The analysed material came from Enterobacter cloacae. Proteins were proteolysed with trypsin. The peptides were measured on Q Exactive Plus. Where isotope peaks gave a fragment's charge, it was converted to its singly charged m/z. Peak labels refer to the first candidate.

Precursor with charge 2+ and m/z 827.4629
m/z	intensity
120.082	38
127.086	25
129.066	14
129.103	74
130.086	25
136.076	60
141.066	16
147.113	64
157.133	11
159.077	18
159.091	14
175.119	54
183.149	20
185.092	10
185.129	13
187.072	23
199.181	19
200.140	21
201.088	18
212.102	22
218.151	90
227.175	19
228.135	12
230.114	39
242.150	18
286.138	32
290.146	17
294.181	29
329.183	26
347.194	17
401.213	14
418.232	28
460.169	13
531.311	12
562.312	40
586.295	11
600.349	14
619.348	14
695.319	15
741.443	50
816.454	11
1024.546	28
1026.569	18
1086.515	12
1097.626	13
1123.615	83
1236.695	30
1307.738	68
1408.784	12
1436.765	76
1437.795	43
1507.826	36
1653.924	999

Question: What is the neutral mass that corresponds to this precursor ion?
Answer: It is 1652.911 Da, since (m/z − 1.00728) × 2 gives that value.

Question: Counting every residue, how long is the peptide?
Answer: Its length is 16 residues.

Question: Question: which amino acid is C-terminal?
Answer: Lysine, symbol K.

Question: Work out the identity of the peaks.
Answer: y1 at 147.113, y2 at 218.151, y3 at 347.194, y4 at 418.232, y5 at 531.311, y8 at 816.454, y10 at 1026.569, y14^2 at 741.443, b3 at 286.138, b10 at 1024.546, b11 at 1123.615, b11^2 at 562.312, b12 at 1236.695, b13 at 1307.738, b14 at 1436.765, b15 at 1507.826, y1-H2O at 129.103, y1-NH3 at 130.086, y2-H2O at 200.140, y3-H2O at 329.183, a14 at 1408.784, prec at 1653.924

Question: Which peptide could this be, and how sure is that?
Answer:
  GDLVSRPIGEVLAEAK (0.99)

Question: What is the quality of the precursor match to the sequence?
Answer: Computed m/z 827.4621, giving +0.9 ppm error.

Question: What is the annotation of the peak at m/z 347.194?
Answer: You are looking at y3 at m/z 347.194, which corresponds to the last 3 residues (EAK), charge 1+.